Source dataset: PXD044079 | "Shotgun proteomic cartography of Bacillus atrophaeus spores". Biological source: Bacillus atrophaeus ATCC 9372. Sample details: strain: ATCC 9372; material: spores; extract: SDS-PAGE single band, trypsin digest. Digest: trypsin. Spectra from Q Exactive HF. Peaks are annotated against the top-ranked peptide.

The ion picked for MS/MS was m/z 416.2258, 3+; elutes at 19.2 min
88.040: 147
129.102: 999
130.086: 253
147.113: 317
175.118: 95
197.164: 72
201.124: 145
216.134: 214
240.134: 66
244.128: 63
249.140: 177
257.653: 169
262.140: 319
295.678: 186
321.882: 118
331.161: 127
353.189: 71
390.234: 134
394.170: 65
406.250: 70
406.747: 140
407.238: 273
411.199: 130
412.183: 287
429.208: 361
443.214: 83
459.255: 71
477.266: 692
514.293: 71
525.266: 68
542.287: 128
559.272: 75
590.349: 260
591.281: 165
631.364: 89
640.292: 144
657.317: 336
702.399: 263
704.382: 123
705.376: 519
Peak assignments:
- y1, 147.113
- y2, 262.140
- y3, 390.234
- y4, 477.266
- y5, 590.349
- y5^2+, 295.678
- y6, 705.376
- y6^2+, 353.189
- b4, 429.208
- b5, 542.287
- b6, 657.317
- y1-18, 129.102
- y1-17, 130.086
- y2-18, 244.128
- y4-18, 459.255
- b2-18, 240.134
- b4-18, 411.199
- b4-17, 412.183
- b5-17, 525.266
- b6-17, 640.292
- a5, 514.293
- int(LS), 201.124
- int(SK), 216.134
- int(SKD), 331.161
- imm D, 88.040
Shortlist: {"KENGIDLSKDK": 0.99}
Chemical formula: C52H91N15O20
Theoretical neutral mass: 1245.6565 Da
Error: -0.7 ppm
Explained intensity: 76%
Species: Bacillus atrophaeus
Precursor neutral mass: 1245.656 Da
Residues whose order the peaks leave open: K1-G4